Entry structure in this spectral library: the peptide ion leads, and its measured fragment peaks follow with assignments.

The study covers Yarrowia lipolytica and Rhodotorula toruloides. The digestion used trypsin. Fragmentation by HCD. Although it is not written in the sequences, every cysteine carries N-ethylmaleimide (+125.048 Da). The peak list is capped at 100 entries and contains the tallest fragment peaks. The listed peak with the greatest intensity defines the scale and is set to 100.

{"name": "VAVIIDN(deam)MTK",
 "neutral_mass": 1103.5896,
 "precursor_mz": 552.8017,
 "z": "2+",
 "peaks": [
  {"mz": 115.086, "intensity": 12},
  {"mz": 120.081, "intensity": 7},
  {"mz": 127.086, "intensity": 2},
  {"mz": 129.102, "intensity": 5, "ion": "y1-H2O"},
  {"mz": 130.086, "intensity": 2, "ion": "y1-NH3"},
  {"mz": 136.075, "intensity": 2},
  {"mz": 143.118, "intensity": 14, "ion": "a2"},
  {"mz": 147.113, "intensity": 5, "ion": "y1"},
  {"mz": 155.082, "intensity": 4},
  {"mz": 171.113, "intensity": 28, "ion": "b2"},
  {"mz": 172.108, "intensity": 4},
  {"mz": 178.315, "intensity": 3},
  {"mz": 185.165, "intensity": 26},
  {"mz": 198.124, "intensity": 4},
  {"mz": 200.140, "intensity": 2},
  {"mz": 212.103, "intensity": 6},
  {"mz": 213.160, "intensity": 14},
  {"mz": 225.160, "intensity": 10},
  {"mz": 226.119, "intensity": 100},
  {"mz": 228.135, "intensity": 3},
  {"mz": 229.130, "intensity": 17},
  {"mz": 235.108, "intensity": 3},
  {"mz": 243.145, "intensity": 8},
  {"mz": 248.160, "intensity": 3, "ion": "y2"},
  {"mz": 262.141, "intensity": 3},
  {"mz": 270.182, "intensity": 20, "ion": "b3"},
  {"mz": 280.166, "intensity": 4},
  {"mz": 282.182, "intensity": 2},
  {"mz": 283.141, "intensity": 33},
  {"mz": 283.175, "intensity": 2},
  {"mz": 284.197, "intensity": 2},
  {"mz": 294.182, "intensity": 4},
  {"mz": 297.192, "intensity": 3},
  {"mz": 299.208, "intensity": 3},
  {"mz": 300.167, "intensity": 5},
  {"mz": 311.172, "intensity": 2},
  {"mz": 312.168, "intensity": 4},
  {"mz": 319.162, "intensity": 7},
  {"mz": 323.134, "intensity": 2},
  {"mz": 325.150, "intensity": 2},
  {"mz": 325.188, "intensity": 14},
  {"mz": 327.204, "intensity": 18},
  {"mz": 328.199, "intensity": 4},
  {"mz": 337.188, "intensity": 3},
  {"mz": 339.204, "intensity": 4},
  {"mz": 340.162, "intensity": 66},
  {"mz": 342.215, "intensity": 8},
  {"mz": 351.203, "intensity": 2},
  {"mz": 354.215, "intensity": 5},
  {"mz": 355.272, "intensity": 3, "ion": "a4"},
  {"mz": 368.229, "intensity": 2},
  {"mz": 379.201, "intensity": 7, "ion": "y3"},
  {"mz": 381.214, "intensity": 2},
  {"mz": 382.209, "intensity": 6},
  {"mz": 383.266, "intensity": 4, "ion": "b4"},
  {"mz": 394.210, "intensity": 14},
  {"mz": 396.262, "intensity": 4},
  {"mz": 406.193, "intensity": 6},
  {"mz": 407.158, "intensity": 6},
  {"mz": 408.225, "intensity": 13},
  {"mz": 411.236, "intensity": 17},
  {"mz": 418.214, "intensity": 2, "ion": "y7^2"},
  {"mz": 421.243, "intensity": 5},
  {"mz": 422.205, "intensity": 39},
  {"mz": 424.256, "intensity": 3},
  {"mz": 425.252, "intensity": 12},
  {"mz": 435.237, "intensity": 2},
  {"mz": 436.221, "intensity": 18},
  {"mz": 438.236, "intensity": 9},
  {"mz": 438.280, "intensity": 4},
  {"mz": 439.231, "intensity": 91},
  {"mz": 441.283, "intensity": 34},
  {"mz": 452.250, "intensity": 3},
  {"mz": 453.247, "intensity": 50},
  {"mz": 455.263, "intensity": 2},
  {"mz": 462.273, "intensity": 2},
  {"mz": 463.229, "intensity": 2},
  {"mz": 478.265, "intensity": 2},
  {"mz": 479.299, "intensity": 10},
  {"mz": 483.257, "intensity": 2},
  {"mz": 489.280, "intensity": 3},
  {"mz": 490.265, "intensity": 5},
  {"mz": 494.229, "intensity": 9, "ion": "y4"},
  {"mz": 507.294, "intensity": 69},
  {"mz": 517.273, "intensity": 4},
  {"mz": 524.321, "intensity": 90},
  {"mz": 534.305, "intensity": 17},
  {"mz": 535.288, "intensity": 75},
  {"mz": 543.272, "intensity": 4},
  {"mz": 544.261, "intensity": 2},
  {"mz": 609.256, "intensity": 14, "ion": "y5"},
  {"mz": 672.824, "intensity": 2},
  {"mz": 689.397, "intensity": 6},
  {"mz": 722.341, "intensity": 43, "ion": "y6"},
  {"mz": 802.480, "intensity": 3},
  {"mz": 817.407, "intensity": 2, "ion": "y7-H2O"},
  {"mz": 835.424, "intensity": 41, "ion": "y7"},
  {"mz": 934.492, "intensity": 26, "ion": "y8"},
  {"mz": 1005.522, "intensity": 12, "ion": "y9"},
  {"mz": 1006.484, "intensity": 9}
]}
How sure: confident

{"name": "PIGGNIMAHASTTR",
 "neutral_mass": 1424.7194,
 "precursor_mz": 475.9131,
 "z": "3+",
 "peaks": [
  {"mz": 110.065, "intensity": 2},
  {"mz": 110.071, "intensity": 16, "ion": "imm(H)"},
  {"mz": 114.457, "intensity": 3},
  {"mz": 115.225, "intensity": 3},
  {"mz": 120.080, "intensity": 5},
  {"mz": 129.102, "intensity": 10},
  {"mz": 136.076, "intensity": 8},
  {"mz": 143.118, "intensity": 8},
  {"mz": 164.790, "intensity": 3},
  {"mz": 168.913, "intensity": 3},
  {"mz": 173.129, "intensity": 6},
  {"mz": 175.119, "intensity": 20, "ion": "y1"},
  {"mz": 178.311, "intensity": 4},
  {"mz": 178.325, "intensity": 6},
  {"mz": 183.149, "intensity": 62, "ion": "a2"},
  {"mz": 201.124, "intensity": 9},
  {"mz": 206.626, "intensity": 3},
  {"mz": 211.144, "intensity": 13, "ion": "b2"},
  {"mz": 229.094, "intensity": 10, "ion": "int GGN"},
  {"mz": 279.669, "intensity": 4},
  {"mz": 295.094, "intensity": 4},
  {"mz": 297.156, "intensity": 4},
  {"mz": 297.589, "intensity": 4},
  {"mz": 314.183, "intensity": 9},
  {"mz": 317.194, "intensity": 8},
  {"mz": 336.676, "intensity": 10, "ion": "y6^2"},
  {"mz": 342.179, "intensity": 11, "ion": "int IGGN"},
  {"mz": 382.410, "intensity": 4},
  {"mz": 386.217, "intensity": 12},
  {"mz": 387.151, "intensity": 5},
  {"mz": 396.157, "intensity": 18},
  {"mz": 406.096, "intensity": 9},
  {"mz": 415.940, "intensity": 4},
  {"mz": 424.105, "intensity": 7},
  {"mz": 437.717, "intensity": 9, "ion": "y8^2"},
  {"mz": 439.233, "intensity": 5, "ion": "b5"},
  {"mz": 457.658, "intensity": 4},
  {"mz": 464.249, "intensity": 12, "ion": "y4"},
  {"mz": 466.670, "intensity": 19},
  {"mz": 494.258, "intensity": 5, "ion": "y9^2"},
  {"mz": 498.824, "intensity": 5},
  {"mz": 535.288, "intensity": 31, "ion": "y5"},
  {"mz": 545.253, "intensity": 11},
  {"mz": 579.787, "intensity": 5, "ion": "y11^2"},
  {"mz": 599.303, "intensity": 7, "ion": "y12-H2O^2"},
  {"mz": 608.303, "intensity": 100, "ion": "y12^2"},
  {"mz": 647.325, "intensity": 5},
  {"mz": 664.377, "intensity": 4},
  {"mz": 664.845, "intensity": 37, "ion": "y13^2"},
  {"mz": 672.347, "intensity": 31, "ion": "y6"},
  {"mz": 709.365, "intensity": 7},
  {"mz": 743.383, "intensity": 36, "ion": "y7"},
  {"mz": 874.424, "intensity": 45, "ion": "y8"},
  {"mz": 884.415, "intensity": 5},
  {"mz": 987.533, "intensity": 5},
  {"mz": 1082.458, "intensity": 4}
]}
How sure: confident

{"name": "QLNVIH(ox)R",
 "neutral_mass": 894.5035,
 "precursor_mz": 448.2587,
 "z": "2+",
 "peaks": [
  {"mz": 110.071, "intensity": 10, "ion": "imm(H)"},
  {"mz": 120.081, "intensity": 1},
  {"mz": 129.065, "intensity": 2},
  {"mz": 129.102, "intensity": 4},
  {"mz": 130.086, "intensity": 2},
  {"mz": 136.075, "intensity": 9},
  {"mz": 141.065, "intensity": 1},
  {"mz": 143.081, "intensity": 6},
  {"mz": 147.112, "intensity": 3},
  {"mz": 148.205, "intensity": 1},
  {"mz": 148.214, "intensity": 3},
  {"mz": 148.226, "intensity": 5},
  {"mz": 148.236, "intensity": 1},
  {"mz": 155.093, "intensity": 1},
  {"mz": 158.092, "intensity": 1, "ion": "y1-NH3"},
  {"mz": 169.096, "intensity": 1},
  {"mz": 169.133, "intensity": 2},
  {"mz": 175.119, "intensity": 9, "ion": "y1"},
  {"mz": 178.317, "intensity": 2},
  {"mz": 186.123, "intensity": 6, "ion": "int NV-CO"},
  {"mz": 191.085, "intensity": 6},
  {"mz": 193.081, "intensity": 3},
  {"mz": 196.128, "intensity": 1},
  {"mz": 196.144, "intensity": 15},
  {"mz": 197.128, "intensity": 25},
  {"mz": 201.125, "intensity": 1},
  {"mz": 214.120, "intensity": 2, "ion": "int NV"},
  {"mz": 214.154, "intensity": 20, "ion": "a2"},
  {"mz": 219.079, "intensity": 5},
  {"mz": 221.076, "intensity": 3},
  {"mz": 224.139, "intensity": 9, "ion": "b2-H2O"},
  {"mz": 225.123, "intensity": 7, "ion": "b2-NH3"},
  {"mz": 242.149, "intensity": 5, "ion": "b2"},
  {"mz": 247.107, "intensity": 4},
  {"mz": 252.108, "intensity": 1},
  {"mz": 260.199, "intensity": 1},
  {"mz": 270.667, "intensity": 2, "ion": "y4^2"},
  {"mz": 281.153, "intensity": 3},
  {"mz": 294.116, "intensity": 2},
  {"mz": 310.112, "intensity": 2},
  {"mz": 310.661, "intensity": 2},
  {"mz": 311.147, "intensity": 4, "ion": "y2-NH3"},
  {"mz": 319.175, "intensity": 2, "ion": "y5-NH3^2"},
  {"mz": 327.689, "intensity": 2, "ion": "y5^2"},
  {"mz": 328.173, "intensity": 13, "ion": "y2"},
  {"mz": 338.184, "intensity": 4, "ion": "b3-H2O"},
  {"mz": 339.166, "intensity": 20, "ion": "b3-NH3"},
  {"mz": 356.195, "intensity": 2, "ion": "b3"},
  {"mz": 361.692, "intensity": 2},
  {"mz": 393.215, "intensity": 4},
  {"mz": 410.239, "intensity": 5},
  {"mz": 424.231, "intensity": 1, "ion": "y3-NH3"},
  {"mz": 430.250, "intensity": 2},
  {"mz": 430.740, "intensity": 4},
  {"mz": 431.235, "intensity": 3},
  {"mz": 438.238, "intensity": 2, "ion": "b4-NH3"},
  {"mz": 439.254, "intensity": 100, "ion": "p-H2O^2"},
  {"mz": 439.749, "intensity": 5, "ion": "p-NH3^2"},
  {"mz": 441.257, "intensity": 49, "ion": "y3"},
  {"mz": 451.243, "intensity": 4},
  {"mz": 464.242, "intensity": 1},
  {"mz": 506.295, "intensity": 3},
  {"mz": 507.232, "intensity": 1},
  {"mz": 540.325, "intensity": 24, "ion": "y4"},
  {"mz": 550.310, "intensity": 6},
  {"mz": 561.299, "intensity": 10},
  {"mz": 569.300, "intensity": 2},
  {"mz": 585.317, "intensity": 2},
  {"mz": 637.342, "intensity": 10, "ion": "y5-NH3"},
  {"mz": 654.241, "intensity": 2},
  {"mz": 654.367, "intensity": 69, "ion": "y5"},
  {"mz": 654.496, "intensity": 2},
  {"mz": 665.333, "intensity": 6},
  {"mz": 674.392, "intensity": 2},
  {"mz": 675.382, "intensity": 2},
  {"mz": 676.391, "intensity": 2},
  {"mz": 731.367, "intensity": 1},
  {"mz": 767.450, "intensity": 5, "ion": "y6"},
  {"mz": 778.418, "intensity": 7}
]}
How sure: fairly confident

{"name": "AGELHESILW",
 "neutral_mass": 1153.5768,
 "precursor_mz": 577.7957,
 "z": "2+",
 "peaks": [
  {"mz": 110.071, "intensity": 7, "ion": "imm(H)"},
  {"mz": 120.081, "intensity": 6},
  {"mz": 130.065, "intensity": 2},
  {"mz": 136.075, "intensity": 2},
  {"mz": 137.070, "intensity": 1},
  {"mz": 146.060, "intensity": 3},
  {"mz": 147.113, "intensity": 1},
  {"mz": 157.133, "intensity": 4},
  {"mz": 159.092, "intensity": 15, "ion": "imm(W)"},
  {"mz": 169.097, "intensity": 1},
  {"mz": 169.133, "intensity": 2},
  {"mz": 175.118, "intensity": 1},
  {"mz": 178.313, "intensity": 5},
  {"mz": 180.834, "intensity": 1},
  {"mz": 185.129, "intensity": 5},
  {"mz": 185.163, "intensity": 2},
  {"mz": 187.086, "intensity": 2, "ion": "y1-H2O"},
  {"mz": 187.144, "intensity": 2},
  {"mz": 188.071, "intensity": 100},
  {"mz": 188.144, "intensity": 1},
  {"mz": 197.128, "intensity": 1},
  {"mz": 199.109, "intensity": 1},
  {"mz": 199.180, "intensity": 2},
  {"mz": 203.531, "intensity": 1},
  {"mz": 205.097, "intensity": 75, "ion": "y1"},
  {"mz": 205.120, "intensity": 2},
  {"mz": 207.587, "intensity": 1},
  {"mz": 211.145, "intensity": 1},
  {"mz": 215.139, "intensity": 4},
  {"mz": 221.104, "intensity": 1},
  {"mz": 223.155, "intensity": 2, "ion": "int LH-CO"},
  {"mz": 247.146, "intensity": 1},
  {"mz": 251.152, "intensity": 3, "ion": "int LH"},
  {"mz": 267.108, "intensity": 2, "ion": "int HE"},
  {"mz": 296.125, "intensity": 2},
  {"mz": 298.212, "intensity": 2},
  {"mz": 299.035, "intensity": 1},
  {"mz": 318.182, "intensity": 25, "ion": "y2"},
  {"mz": 362.208, "intensity": 5},
  {"mz": 363.211, "intensity": 8},
  {"mz": 374.218, "intensity": 1},
  {"mz": 377.731, "intensity": 2},
  {"mz": 378.234, "intensity": 3},
  {"mz": 399.263, "intensity": 3},
  {"mz": 405.212, "intensity": 8},
  {"mz": 409.214, "intensity": 1},
  {"mz": 410.206, "intensity": 2, "ion": "b8-H2O^2"},
  {"mz": 449.215, "intensity": 2},
  {"mz": 461.752, "intensity": 3},
  {"mz": 462.279, "intensity": 2},
  {"mz": 464.191, "intensity": 3},
  {"mz": 476.297, "intensity": 2},
  {"mz": 480.253, "intensity": 3},
  {"mz": 508.254, "intensity": 6, "ion": "b5"},
  {"mz": 509.249, "intensity": 1},
  {"mz": 528.211, "intensity": 2},
  {"mz": 547.237, "intensity": 1},
  {"mz": 549.283, "intensity": 5},
  {"mz": 558.339, "intensity": 2},
  {"mz": 559.259, "intensity": 2},
  {"mz": 568.357, "intensity": 3},
  {"mz": 568.789, "intensity": 2, "ion": "p-H2O^2"},
  {"mz": 580.308, "intensity": 4},
  {"mz": 637.295, "intensity": 12, "ion": "b6"},
  {"mz": 638.309, "intensity": 1},
  {"mz": 706.318, "intensity": 9, "ion": "b7-H2O"},
  {"mz": 719.391, "intensity": 1},
  {"mz": 724.327, "intensity": 17, "ion": "b7"},
  {"mz": 750.368, "intensity": 1},
  {"mz": 754.457, "intensity": 8},
  {"mz": 755.462, "intensity": 17},
  {"mz": 766.384, "intensity": 2, "ion": "y6-H2O"},
  {"mz": 791.415, "intensity": 2},
  {"mz": 809.419, "intensity": 7, "ion": "a8"},
  {"mz": 819.401, "intensity": 39, "ion": "b8-H2O"},
  {"mz": 821.451, "intensity": 1},
  {"mz": 837.411, "intensity": 58, "ion": "b8"},
  {"mz": 856.509, "intensity": 5},
  {"mz": 879.469, "intensity": 2, "ion": "y7-H2O"},
  {"mz": 883.471, "intensity": 1},
  {"mz": 912.445, "intensity": 2},
  {"mz": 922.499, "intensity": 8, "ion": "a9"},
  {"mz": 932.481, "intensity": 8, "ion": "b9-H2O"},
  {"mz": 950.494, "intensity": 76, "ion": "b9"},
  {"mz": 969.588, "intensity": 2}
]}
How sure: confident

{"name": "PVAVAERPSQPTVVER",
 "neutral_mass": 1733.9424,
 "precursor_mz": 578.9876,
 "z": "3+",
 "peaks": [
  {"mz": 110.070, "intensity": 2},
  {"mz": 169.133, "intensity": 21, "ion": "a2"},
  {"mz": 175.118, "intensity": 3, "ion": "y1"},
  {"mz": 178.320, "intensity": 2},
  {"mz": 197.128, "intensity": 10, "ion": "b2"},
  {"mz": 268.165, "intensity": 7, "ion": "b3"},
  {"mz": 339.239, "intensity": 1, "ion": "a4"},
  {"mz": 367.231, "intensity": 1, "ion": "b4"},
  {"mz": 438.218, "intensity": 1},
  {"mz": 518.285, "intensity": 1, "ion": "b10^2"},
  {"mz": 572.607, "intensity": 4},
  {"mz": 584.824, "intensity": 2, "ion": "y10^2"},
  {"mz": 649.347, "intensity": 5, "ion": "y11^2"},
  {"mz": 684.865, "intensity": 22, "ion": "y12^2"},
  {"mz": 685.359, "intensity": 1},
  {"mz": 700.397, "intensity": 2, "ion": "y6"},
  {"mz": 734.399, "intensity": 22, "ion": "y13^2"},
  {"mz": 769.918, "intensity": 100, "ion": "y14^2"},
  {"mz": 803.877, "intensity": 1},
  {"mz": 819.452, "intensity": 22, "ion": "y15^2"},
  {"mz": 824.445, "intensity": 1},
  {"mz": 1012.543, "intensity": 3, "ion": "y9"}
]}
How sure: confident